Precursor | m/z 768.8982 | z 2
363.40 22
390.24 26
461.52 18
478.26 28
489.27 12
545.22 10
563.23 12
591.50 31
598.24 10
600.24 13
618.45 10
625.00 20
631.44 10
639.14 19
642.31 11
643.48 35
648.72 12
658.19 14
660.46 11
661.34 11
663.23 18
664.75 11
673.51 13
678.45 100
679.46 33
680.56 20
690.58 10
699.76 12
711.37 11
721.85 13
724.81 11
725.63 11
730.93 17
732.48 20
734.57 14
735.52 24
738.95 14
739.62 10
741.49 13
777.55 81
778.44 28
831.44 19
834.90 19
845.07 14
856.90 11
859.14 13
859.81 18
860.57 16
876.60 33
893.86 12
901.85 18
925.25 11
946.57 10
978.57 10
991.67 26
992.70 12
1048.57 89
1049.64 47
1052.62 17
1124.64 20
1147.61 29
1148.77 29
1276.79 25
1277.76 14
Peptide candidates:
  IFEVGDVVSLDTSR 99%
Modifications: none
Chemical formula: C67H109N17O24
Precursor error: -0.8 ppm
Intensity explained: 54%
Backbone bonds with an ion: 10 of 13
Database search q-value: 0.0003
Neutral mass: 1535.782 Da
Stretches of unproven order: I1-F2, T12-R14
Labelled peaks:
363.40 22 y3
390.24 26 b3
461.52 18 n/a
478.26 28 y4
489.27 12 b4
545.22 10 n/a
563.23 12 n/a
591.50 31 y5
598.24 10 n/a
600.24 13 n/a
618.45 10 n/a
625.00 20 n/a
631.44 10 n/a
639.14 19 y12^2
642.31 11 n/a
643.48 35 b6-18
648.72 12 n/a
658.19 14 n/a
660.46 11 y6-18
661.34 11 b6
663.23 18 n/a
664.75 11 n/a
673.51 13 n/a
678.45 100 y6
679.46 33 y6 13C
680.56 20 n/a
690.58 10 n/a
699.76 12 n/a
711.37 11 n/a
721.85 13 n/a
724.81 11 n/a
725.63 11 n/a
730.93 17 n/a
732.48 20 n/a
734.57 14 n/a
735.52 24 n/a
738.95 14 n/a
739.62 10 n/a
741.49 13 n/a
777.55 81 y7
778.44 28 y7 13C
831.44 19 n/a
834.90 19 n/a
845.07 14 n/a
856.90 11 n/a
859.14 13 n/a
859.81 18 n/a
860.57 16 n/a
876.60 33 y8
893.86 12 n/a
901.85 18 n/a
925.25 11 n/a
946.57 10 b9
978.57 10 n/a
991.67 26 y9
992.70 12 y9 13C
1048.57 89 y10
1049.64 47 y10 13C
1052.62 17 n/a
1124.64 20 n/a
1147.61 29 y11
1148.77 29 n/a
1276.79 25 y12
1277.76 14 y12 13C

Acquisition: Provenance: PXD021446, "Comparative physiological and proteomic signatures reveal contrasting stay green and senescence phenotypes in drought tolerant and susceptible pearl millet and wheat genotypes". Organisms in this study: Triticum aestivum and [Pennisetum] glaucum subsp. monodii. Recorded for this sample: extract: total protein, SDS-PAGE pre-fractionated, in-gel tryptic digest. Digest: trypsin. Setup: LTQ Orbitrap Elite, CID. Low-resolution MS/MS; allow 0.5 m/z on fragment masses.